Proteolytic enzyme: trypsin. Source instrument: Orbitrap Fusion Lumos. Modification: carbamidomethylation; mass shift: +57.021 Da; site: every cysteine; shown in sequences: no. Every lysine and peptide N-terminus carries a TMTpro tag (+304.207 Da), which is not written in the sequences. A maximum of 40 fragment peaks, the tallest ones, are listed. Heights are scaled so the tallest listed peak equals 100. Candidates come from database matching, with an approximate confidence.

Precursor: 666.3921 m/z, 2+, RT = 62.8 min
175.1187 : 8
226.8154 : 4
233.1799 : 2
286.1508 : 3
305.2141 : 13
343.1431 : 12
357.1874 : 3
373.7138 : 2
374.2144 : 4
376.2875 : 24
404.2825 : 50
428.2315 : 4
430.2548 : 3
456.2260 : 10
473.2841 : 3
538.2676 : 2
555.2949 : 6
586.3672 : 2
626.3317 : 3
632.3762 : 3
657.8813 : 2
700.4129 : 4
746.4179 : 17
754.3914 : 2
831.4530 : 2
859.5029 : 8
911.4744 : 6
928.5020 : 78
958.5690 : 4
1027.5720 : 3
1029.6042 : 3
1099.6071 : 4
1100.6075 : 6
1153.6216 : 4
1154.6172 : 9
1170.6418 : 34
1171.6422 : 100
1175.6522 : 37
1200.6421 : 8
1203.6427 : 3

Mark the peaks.
y1 +R 175.12, y3 +AQ 374.21, y4 +V 473.28, y5 +I 586.37, y6 +N 700.41, y7 +M 831.45, y8 +P 928.50, b1 +V 404.28, b3 +PM 632.38, b4 +N 746.42, b5 +I 859.50, b6 +V 958.57, b7 +A 1029.60, y2-NH3 286.15, y3-NH3 357.19, y8-NH3 911.47, a1 376.29, precursor-NH3(2+) 657.88, int PMN 343.14, int PMNI 456.23, int PMNIV 555.29, int PMNIVA 626.33, cleaved tag 305.21

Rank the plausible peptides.
  VPMNIVAQR (prob. 0.99)

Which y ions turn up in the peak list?
y1, y3, y4, y5, y6, y7 and y8.

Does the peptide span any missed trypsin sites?
The peptide contains none.

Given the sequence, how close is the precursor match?
With a calculated m/z of 666.3931, the error comes to -1.5 ppm.